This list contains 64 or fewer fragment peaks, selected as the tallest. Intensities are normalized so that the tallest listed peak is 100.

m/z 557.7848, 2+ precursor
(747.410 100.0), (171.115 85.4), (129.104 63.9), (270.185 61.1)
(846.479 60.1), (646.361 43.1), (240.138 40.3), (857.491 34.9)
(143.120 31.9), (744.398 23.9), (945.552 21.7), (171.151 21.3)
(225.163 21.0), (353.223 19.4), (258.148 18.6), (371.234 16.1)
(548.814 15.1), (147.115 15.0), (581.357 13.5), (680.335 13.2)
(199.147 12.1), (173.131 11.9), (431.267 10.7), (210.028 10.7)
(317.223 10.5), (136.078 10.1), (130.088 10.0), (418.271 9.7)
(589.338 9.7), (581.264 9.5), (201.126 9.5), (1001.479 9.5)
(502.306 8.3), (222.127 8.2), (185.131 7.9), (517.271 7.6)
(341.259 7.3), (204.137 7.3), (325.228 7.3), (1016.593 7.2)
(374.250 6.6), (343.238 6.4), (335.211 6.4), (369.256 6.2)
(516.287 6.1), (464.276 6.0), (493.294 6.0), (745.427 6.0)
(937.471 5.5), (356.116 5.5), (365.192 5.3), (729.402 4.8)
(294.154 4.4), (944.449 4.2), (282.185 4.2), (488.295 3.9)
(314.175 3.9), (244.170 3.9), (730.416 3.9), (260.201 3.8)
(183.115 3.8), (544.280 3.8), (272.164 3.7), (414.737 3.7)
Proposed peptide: LGSLYSEAM(+15.99)K
How sure: very high
PTMs: oxidation on M9 | Calculated mass: 1113.5376 Da | Intensity explained: 37% | Protein: Proline--tRNA ligase (proS, A0A2X0R1A9) | Residues: 414-423
What each peak is: 147.115: y1 | 294.154: y2 | 365.192: y3 | 581.264: y5 | 944.449: y8 | 1001.479: y9 | 171.115: b2 | 258.148: b3 | 371.234: b4 | 129.104: y1-H2O | 130.088: y1-NH3 | 517.271: y5-CH4SO | 680.335: y6-CH4SO | 937.471: y9-CH4SO | 240.138: b3-H2O | 353.223: b4-H2O | 516.287: b5-H2O | 143.120: a2 | 343.238: a4 | 136.078: imm Y
Looks chimeric with: VAVVTGSAGGLGK, charge 2, m/z 558.34; its peaks: 204.137: y2 | 270.185: b3 | 317.223: y3 | 369.256: b4 | 431.267: y5 | 502.306: y6 | 589.338: y7 | 646.361: y8 | 747.410: y9 | 846.479: y10 | 945.552: y11 | 1016.593: y12

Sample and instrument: Conditions of this sample: material: bacterial cells; medium: meat simulation medium; time: exponential growth phase. Enzyme: trypsin. Measured on Q Exactive HF-X (HCD).